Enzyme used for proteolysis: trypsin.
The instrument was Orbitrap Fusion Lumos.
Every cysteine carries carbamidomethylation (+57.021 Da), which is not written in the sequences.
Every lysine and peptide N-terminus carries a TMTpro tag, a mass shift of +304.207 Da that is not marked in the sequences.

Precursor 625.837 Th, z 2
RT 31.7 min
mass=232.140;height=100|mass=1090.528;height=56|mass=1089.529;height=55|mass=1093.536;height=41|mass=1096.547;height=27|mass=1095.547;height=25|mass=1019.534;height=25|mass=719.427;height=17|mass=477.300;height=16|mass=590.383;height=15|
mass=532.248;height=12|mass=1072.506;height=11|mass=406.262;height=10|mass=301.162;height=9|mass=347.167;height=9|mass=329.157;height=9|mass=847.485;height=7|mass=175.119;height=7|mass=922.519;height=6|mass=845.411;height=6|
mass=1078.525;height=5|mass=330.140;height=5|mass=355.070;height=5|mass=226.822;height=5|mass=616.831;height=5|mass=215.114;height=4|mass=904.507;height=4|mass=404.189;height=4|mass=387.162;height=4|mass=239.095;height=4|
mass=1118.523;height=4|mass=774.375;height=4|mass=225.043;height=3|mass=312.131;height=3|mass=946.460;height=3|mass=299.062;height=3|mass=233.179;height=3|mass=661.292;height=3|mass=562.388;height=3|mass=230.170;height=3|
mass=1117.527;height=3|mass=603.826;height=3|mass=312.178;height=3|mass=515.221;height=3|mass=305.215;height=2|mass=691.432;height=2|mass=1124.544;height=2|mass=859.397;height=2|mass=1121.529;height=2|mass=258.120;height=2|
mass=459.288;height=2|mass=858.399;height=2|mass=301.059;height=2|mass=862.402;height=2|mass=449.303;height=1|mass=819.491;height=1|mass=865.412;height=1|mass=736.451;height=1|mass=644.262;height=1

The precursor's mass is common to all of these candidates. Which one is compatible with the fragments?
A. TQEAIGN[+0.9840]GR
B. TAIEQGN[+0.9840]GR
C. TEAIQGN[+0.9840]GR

Which one? B, TAIEQGN[+0.9840]GR. Matched b and y ions stand at 9 for A, 15 for B and 11 for C.

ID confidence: 0.99
Fragment ions:
175.119	y1
215.114	y2-NH3
232.140	y2
305.215	whole tag
329.157	y3-H2O
330.140	y3-NH3
347.167	y3
387.162	y4-NH3
404.189	y4
406.262	b1
449.303	a2
459.288	b2-H2O
477.300	b2
515.221	y5-NH3
532.248	y5
562.388	a3
590.383	b3
616.831	prec-H2O^2
644.262	y6-NH3
661.292	y6
691.432	a4
719.427	b4
774.375	y7
819.491	a5
845.411	y8
847.485	b5
904.507	b6
1019.534	b7